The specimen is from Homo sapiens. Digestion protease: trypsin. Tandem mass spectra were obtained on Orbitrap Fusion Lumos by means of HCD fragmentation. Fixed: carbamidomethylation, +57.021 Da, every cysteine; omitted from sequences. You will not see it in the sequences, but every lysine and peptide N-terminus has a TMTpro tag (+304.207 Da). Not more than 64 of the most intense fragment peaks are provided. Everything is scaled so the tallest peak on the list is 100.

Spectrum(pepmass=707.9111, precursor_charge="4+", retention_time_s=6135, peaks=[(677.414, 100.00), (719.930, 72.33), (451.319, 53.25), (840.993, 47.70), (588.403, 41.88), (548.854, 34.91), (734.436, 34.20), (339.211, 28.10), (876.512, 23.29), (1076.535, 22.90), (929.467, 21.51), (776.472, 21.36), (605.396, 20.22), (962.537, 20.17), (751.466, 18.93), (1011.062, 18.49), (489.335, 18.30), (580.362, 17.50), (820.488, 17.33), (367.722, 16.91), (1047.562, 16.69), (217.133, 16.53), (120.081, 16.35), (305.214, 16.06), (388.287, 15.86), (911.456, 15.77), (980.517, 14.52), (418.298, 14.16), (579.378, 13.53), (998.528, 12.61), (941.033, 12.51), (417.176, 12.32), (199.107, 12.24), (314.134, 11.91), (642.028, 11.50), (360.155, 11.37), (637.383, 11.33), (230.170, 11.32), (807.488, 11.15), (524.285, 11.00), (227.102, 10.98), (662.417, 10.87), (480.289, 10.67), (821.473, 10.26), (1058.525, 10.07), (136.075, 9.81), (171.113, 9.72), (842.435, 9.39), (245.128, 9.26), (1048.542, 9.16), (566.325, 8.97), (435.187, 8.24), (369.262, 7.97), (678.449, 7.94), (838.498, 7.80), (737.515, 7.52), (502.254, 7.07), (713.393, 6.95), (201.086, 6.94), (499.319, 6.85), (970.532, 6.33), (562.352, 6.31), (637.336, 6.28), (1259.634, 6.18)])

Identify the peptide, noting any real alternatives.
KPYVLNDLEAEASLPEK
Confidence: secure, 99%

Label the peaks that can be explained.
m/z 136.08: imm Y
m/z 199.11: internal-PE-CO
m/z 201.09: internal-EA
m/z 227.10: internal-PE
m/z 305.21: tag ion
m/z 339.21: y3++
m/z 369.26: b1++
m/z 451.32: y1
m/z 499.32: b3++
m/z 548.85: b4++
m/z 562.35: y2-H2O
m/z 580.36: y2
m/z 605.40: b5++
m/z 662.42: b6++
m/z 677.41: y3
m/z 719.93: b7++
m/z 737.52: b1
m/z 776.47: b8++
m/z 840.99: b9++
m/z 876.51: b10++
m/z 941.03: b11++
m/z 1011.06: b13-H2O++

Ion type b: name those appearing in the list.
b1, b3, b4, b5, b6, b7, b8, b9, b10 and b11.

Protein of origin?
Nucleolar protein 16 (NOP16, Q9Y3C1), residues 90 to 106.

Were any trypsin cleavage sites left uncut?
None were missed.